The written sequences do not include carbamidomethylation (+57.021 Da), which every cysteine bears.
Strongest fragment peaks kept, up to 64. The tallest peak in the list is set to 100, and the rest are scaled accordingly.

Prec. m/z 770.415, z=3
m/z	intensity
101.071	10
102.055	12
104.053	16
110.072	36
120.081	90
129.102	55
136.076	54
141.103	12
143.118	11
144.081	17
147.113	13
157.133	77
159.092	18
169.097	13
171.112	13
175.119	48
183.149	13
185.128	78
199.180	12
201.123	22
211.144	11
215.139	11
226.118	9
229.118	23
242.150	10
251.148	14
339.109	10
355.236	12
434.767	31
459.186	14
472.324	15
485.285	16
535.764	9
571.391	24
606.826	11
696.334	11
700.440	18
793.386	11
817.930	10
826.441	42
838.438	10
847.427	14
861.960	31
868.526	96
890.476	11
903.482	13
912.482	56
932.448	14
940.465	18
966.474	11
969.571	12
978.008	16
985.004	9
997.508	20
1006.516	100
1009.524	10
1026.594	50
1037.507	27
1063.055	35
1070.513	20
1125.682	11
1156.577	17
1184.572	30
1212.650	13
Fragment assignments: none made
Likeliest peptide: not identified

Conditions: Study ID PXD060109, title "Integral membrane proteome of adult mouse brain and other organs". The biological material was derived from Mus musculus. The peptides come from proteins digested with trypsin.